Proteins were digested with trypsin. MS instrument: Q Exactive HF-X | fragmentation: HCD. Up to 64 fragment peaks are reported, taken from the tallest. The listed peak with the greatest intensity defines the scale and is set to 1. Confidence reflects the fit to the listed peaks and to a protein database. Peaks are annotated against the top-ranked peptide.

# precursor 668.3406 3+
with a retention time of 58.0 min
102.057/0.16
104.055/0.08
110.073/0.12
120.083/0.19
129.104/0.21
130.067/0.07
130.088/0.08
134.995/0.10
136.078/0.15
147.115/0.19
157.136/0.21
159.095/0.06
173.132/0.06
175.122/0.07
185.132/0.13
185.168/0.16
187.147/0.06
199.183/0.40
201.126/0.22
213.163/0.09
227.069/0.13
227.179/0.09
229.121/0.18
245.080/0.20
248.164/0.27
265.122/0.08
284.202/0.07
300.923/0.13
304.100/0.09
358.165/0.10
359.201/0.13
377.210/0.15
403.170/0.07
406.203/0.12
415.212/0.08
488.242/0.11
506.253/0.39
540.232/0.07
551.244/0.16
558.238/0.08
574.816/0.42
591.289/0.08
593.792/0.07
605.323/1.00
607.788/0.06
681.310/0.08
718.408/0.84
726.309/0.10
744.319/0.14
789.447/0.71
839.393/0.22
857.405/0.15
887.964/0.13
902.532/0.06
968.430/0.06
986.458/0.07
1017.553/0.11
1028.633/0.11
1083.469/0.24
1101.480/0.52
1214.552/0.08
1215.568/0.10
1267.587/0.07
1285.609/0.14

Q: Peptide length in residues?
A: Number of residues: 16.

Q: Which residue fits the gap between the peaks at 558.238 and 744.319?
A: The gap amounts to 186.081; the matching residue is tryptophan (W) at residue mass 186.079.

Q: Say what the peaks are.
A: 605.323 [y5] | 718.408 [y6] | 789.447 [y7] | 1101.480 [b8] | 506.253 [y4] | 248.164 [y2] | 1083.469 [b8-H2O] | 839.393 [b6-H2O] | 201.126 [int DL-CO] | 129.104 [y1-H2O] | 157.136 [int LA-CO] | 245.080 [int ED] | 147.115 [y1] | 229.121 [int DL] | 102.057 [a1] | 185.168 [int IV-CO] | 551.244 [b8++] | 857.405 [b6] | 377.210 [y3] | 136.078 [immonium Y] | 1285.609 [b10] | 744.319 [b5] | 185.132 [int LA] | 227.069 [int ED-H2O] | 359.201 [y3-H2O] | 110.073 [immonium H] | 488.242 [y4-H2O] | 1017.553 [y9] | 358.165 [int LED] | 726.309 [b5-H2O] | 213.163 [int IV] | 130.088 [y1-NH3] | 558.238 [b4] | 265.122 [a2] | 403.170 [b3-H2O] | 540.232 [b4-H2O] | 284.202 [int AIV] | 1267.587 [b10-H2O] | 986.458 [b7] | 159.095 [immonium W] | 607.788 [b9++] | 902.532 [y8]

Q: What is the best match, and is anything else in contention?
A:
#1 EYQHWLEDLAIVEETK, 99%